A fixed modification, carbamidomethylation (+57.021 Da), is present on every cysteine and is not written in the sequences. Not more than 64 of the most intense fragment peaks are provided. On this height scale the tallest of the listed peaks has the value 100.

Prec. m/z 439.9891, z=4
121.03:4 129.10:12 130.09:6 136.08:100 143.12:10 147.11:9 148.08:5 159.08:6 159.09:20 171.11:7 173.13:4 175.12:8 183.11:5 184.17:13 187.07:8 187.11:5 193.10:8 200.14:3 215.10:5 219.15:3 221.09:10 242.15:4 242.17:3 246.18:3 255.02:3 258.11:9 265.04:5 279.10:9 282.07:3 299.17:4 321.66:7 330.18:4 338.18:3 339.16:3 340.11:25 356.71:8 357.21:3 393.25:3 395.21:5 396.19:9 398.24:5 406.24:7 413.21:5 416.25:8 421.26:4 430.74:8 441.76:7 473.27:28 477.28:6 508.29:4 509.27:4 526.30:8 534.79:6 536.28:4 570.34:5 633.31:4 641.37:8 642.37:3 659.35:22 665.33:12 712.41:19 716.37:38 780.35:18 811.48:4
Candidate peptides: {"QVQGLYDAAVAAGHTKK": "99%"}
Modified residues: none
Monoisotopic mass: 1755.9268 Da
Matched intensity: 43%
Bonds covered: 10 of 16
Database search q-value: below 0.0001
Observed mass: 1755.927 Da
Labelled peaks:
121.03 4 ?
129.10 12 y1-H2O
130.09 6 y1-NH3
136.08 100 imm. Y
143.12 10 ?
147.11 9 y1
148.08 5 ?
159.08 6 ?
159.09 20 ?
171.11 7 ?
173.13 4 ?
175.12 8 ?
183.11 5 ?
184.17 13 ?
187.07 8 ?
187.11 5 ?
193.10 8 ?
200.14 3 a2
215.10 5 ?
219.15 3 ?
221.09 10 ?
242.15 4 internal AAV
242.17 3 ?
246.18 3 ?
255.02 3 ?
258.11 9 internal DAA
265.04 5 ?
279.10 9 ?
282.07 3 ?
299.17 4 internal QGL
321.66 7 ?
330.18 4 ?
338.18 3 b3-H2O
339.16 3 b3-NH3
340.11 25 ?
356.71 8 y7++
357.21 3 ?
393.25 3 ?
395.21 5 b4-H2O
396.19 9 b4-NH3
398.24 5 ?
406.24 7 y8++
413.21 5 b4
416.25 8 ?
421.26 4 ?
430.74 8 ?
441.76 7 y9++
473.27 28 ?
477.28 6 y10++
508.29 4 b5-H2O
509.27 4 b5-NH3
526.30 8 b5
534.79 6 y11++
536.28 4 ?
570.34 5 y5
633.31 4 ?
641.37 8 y6
642.37 3 ?
659.35 22 ?
665.33 12 ?
712.41 19 y7
716.37 38 ?
780.35 18 ?
811.48 4 y8
Likely interfering peptide: YGWGPTAK (2+, m/z 440.22): b2 221.09, y4 416.25, y5 473.27, y6 659.35, y7 716.37

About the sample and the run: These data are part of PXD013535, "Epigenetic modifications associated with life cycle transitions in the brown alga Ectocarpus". Derived from Ectocarpus siliculosus. Sample conditions: strain: Ec32; material: histones from isolated nuclei; extract: acid-extracted histones, SDS-PAGE gel band, protease digest. Digestion: trypsin. Peptides were fragmented with HCD and the spectra were recorded on Q Exactive HF-X.